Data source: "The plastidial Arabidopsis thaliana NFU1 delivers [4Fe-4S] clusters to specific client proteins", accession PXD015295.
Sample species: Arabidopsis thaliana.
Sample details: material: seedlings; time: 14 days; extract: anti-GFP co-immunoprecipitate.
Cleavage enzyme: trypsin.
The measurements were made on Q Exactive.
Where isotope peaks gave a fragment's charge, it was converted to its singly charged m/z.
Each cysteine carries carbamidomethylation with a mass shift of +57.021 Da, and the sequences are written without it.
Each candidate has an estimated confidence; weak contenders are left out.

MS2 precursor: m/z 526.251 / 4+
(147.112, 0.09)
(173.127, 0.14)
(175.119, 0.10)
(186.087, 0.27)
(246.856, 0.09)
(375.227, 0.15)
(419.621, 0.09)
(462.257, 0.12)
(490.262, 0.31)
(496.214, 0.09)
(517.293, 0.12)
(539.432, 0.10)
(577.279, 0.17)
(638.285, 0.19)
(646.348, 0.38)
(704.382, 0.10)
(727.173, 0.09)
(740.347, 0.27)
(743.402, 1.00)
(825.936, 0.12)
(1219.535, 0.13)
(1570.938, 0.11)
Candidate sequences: {"GQVGGDVNVEM[+15.9949]DAAPGVDLSR": 0.90}
Mods: oxidation on M11 | Elemental formula: C85H140N26O34S | Theoretical neutral mass: 2100.9746 Da | Backbone bonds with an ion: 5 of 20 | Protein match: Keratin, type I cytoskeletal 14 (KRT14, P02533) | Position in protein: 262-282 | Observed mass: 2100.975 Da | Order not fixed by the main ion series: G1-Q2, V3-A14, G16-V17, D18-S20
Fragment ions: y7 = 743.402, y6 = 646.348, y4 = 490.262, b2 = 186.087, y1 = 175.119, b6-H2O = 496.214